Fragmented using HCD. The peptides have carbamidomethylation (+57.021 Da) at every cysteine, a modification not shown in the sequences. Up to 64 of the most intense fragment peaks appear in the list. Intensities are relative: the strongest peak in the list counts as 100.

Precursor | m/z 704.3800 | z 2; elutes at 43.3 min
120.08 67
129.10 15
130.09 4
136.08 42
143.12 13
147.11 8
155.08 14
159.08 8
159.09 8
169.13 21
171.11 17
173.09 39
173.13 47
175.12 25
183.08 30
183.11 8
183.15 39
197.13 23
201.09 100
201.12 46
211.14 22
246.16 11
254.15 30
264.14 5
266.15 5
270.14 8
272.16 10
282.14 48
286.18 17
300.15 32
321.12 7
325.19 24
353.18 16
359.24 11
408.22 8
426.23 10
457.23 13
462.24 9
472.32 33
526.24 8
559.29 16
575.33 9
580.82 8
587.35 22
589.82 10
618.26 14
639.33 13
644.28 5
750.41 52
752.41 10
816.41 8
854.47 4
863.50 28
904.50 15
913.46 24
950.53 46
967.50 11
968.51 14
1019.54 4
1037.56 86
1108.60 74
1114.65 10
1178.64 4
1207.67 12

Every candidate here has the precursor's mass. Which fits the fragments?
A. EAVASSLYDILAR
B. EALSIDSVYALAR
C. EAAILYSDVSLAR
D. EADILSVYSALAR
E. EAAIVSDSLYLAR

A; EAVASSLYDILAR.

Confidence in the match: 99%
Labelled peaks: 136.08 [immonium Y]; 143.12 [int. AV-CO]; 159.08 [int. AS]; 171.11 [int. AV]; 173.09 [a2]; 173.13 [int. SL-CO]; 175.12 [y1]; 183.08 [b2-H2O]; 183.11 [int. SL-H2O]; 201.09 [b2]; 201.12 [int. SL]; 246.16 [y2]; 272.16 [a3]; 282.14 [b3-H2O]; 300.15 [b3]; 353.18 [b4-H2O]; 359.24 [y3]; 472.32 [y4]; 587.35 [y5]; 750.41 [y6]; 863.50 [y7]; 950.53 [y8]; 1037.56 [y9]; 1108.60 [y10]; 1207.67 [y11]